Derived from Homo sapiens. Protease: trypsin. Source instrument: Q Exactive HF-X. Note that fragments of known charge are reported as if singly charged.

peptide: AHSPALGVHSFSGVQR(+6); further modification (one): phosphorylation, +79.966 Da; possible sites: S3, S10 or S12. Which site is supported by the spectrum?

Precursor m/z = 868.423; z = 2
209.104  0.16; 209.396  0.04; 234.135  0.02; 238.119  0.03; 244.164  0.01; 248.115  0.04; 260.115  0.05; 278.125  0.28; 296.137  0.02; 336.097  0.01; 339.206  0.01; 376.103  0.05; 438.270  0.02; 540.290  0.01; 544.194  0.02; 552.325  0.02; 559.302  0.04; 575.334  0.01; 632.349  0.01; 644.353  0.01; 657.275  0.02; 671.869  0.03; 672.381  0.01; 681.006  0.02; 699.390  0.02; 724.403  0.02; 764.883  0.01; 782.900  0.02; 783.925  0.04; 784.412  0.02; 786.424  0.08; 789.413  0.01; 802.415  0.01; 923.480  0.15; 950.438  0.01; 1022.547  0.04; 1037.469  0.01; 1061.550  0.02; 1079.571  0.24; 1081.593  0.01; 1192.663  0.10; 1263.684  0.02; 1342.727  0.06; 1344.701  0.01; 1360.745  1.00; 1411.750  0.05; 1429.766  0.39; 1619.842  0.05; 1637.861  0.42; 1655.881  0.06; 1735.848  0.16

The modification is placed on S3, which gives AHS(ph)PALGVHSFSGVQR(+6). The assignment to S3 agrees with y8+ at 923.480, y10+ at 1079.571 and y13+ at 1360.745, while the assignment to S10 does not. For y8+ at 923.480, y10+ at 1079.571 and y13+ at 1360.745, S3 gives a match and placement on S12 gives none.

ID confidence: 99%
Ion assignments: 209.104 -> b2+; 278.125 -> b3-H3PO4+; 336.097 -> int S(ph)PA; 339.206 -> int PALG; 376.103 -> b3+; 438.270 -> int PALGV; 540.290 -> y10++; 544.194 -> b5+; 552.325 -> y5+; 559.302 -> b6-H3PO4+; 575.334 -> int PALGVH; 632.349 -> y12++; 657.275 -> b6+; 671.869 -> y13-H2O++; 699.390 -> y6+; 783.925 -> y15-H3PO4++; 786.424 -> y7+; 923.480 -> y8+; 950.438 -> b9+; 1022.547 -> y9+; 1037.469 -> b10+; 1061.550 -> y10-H2O+; 1079.571 -> y10+; 1192.663 -> y11+; 1263.684 -> y12+; 1342.727 -> y13-H2O+; 1360.745 -> y13+; 1429.766 -> y14-H3PO4+; 1735.848 -> prec+